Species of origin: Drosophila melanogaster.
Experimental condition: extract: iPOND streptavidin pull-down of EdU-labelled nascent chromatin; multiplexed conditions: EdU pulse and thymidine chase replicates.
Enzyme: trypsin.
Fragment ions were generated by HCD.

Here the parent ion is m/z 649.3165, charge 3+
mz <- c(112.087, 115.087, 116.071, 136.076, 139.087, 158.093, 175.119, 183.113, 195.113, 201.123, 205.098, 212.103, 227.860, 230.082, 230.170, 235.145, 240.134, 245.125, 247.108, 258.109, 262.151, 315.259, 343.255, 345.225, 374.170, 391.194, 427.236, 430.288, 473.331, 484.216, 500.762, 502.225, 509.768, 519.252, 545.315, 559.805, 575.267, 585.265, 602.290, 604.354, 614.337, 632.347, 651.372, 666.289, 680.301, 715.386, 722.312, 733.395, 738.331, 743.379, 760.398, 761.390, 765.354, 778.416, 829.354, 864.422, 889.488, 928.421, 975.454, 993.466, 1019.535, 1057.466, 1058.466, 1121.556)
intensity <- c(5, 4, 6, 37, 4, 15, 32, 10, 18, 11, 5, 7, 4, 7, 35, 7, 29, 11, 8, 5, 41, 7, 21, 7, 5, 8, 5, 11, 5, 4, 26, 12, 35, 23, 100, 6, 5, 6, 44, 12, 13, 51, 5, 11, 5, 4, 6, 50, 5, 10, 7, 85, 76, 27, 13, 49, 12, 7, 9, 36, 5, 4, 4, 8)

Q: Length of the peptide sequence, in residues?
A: Residues: 14.

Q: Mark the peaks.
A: y1 +R at 175.119, y2 +S at 262.151, y3 +E at 391.194, y4 +Q at 519.252, y5 +M[+15.9949] at 666.289, y6 +Y at 829.354, y7 +V at 928.421, y8 +E at 1057.466, b2 +LS at 201.123, b6 at 889.488, b7²⁺ +E at 509.768, y1-NH3 at 158.093, y2-NH3 at 245.125, y3-NH3 at 374.170, y4-NH3 at 502.225, y5-CH4SO at 602.290, y6-CH4SO at 765.354, y7-CH4SO at 864.422, y8-CH4SO at 993.466, b2-H2O at 183.113, b7-H2O²⁺ at 500.762, imm R-NH3 at 112.087, imm Y at 136.076, tag ion at 230.170, y8 13C at 1058.466

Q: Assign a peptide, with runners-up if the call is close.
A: LSDSEK[+229.1629]EVYM[+15.9949]QESR
Assignment confidence: high
Close rivals: none in contention

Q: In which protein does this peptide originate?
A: Mitochondrial transcription factor A, isoform B (TFAM, Q86BR8), residues 223 to 236.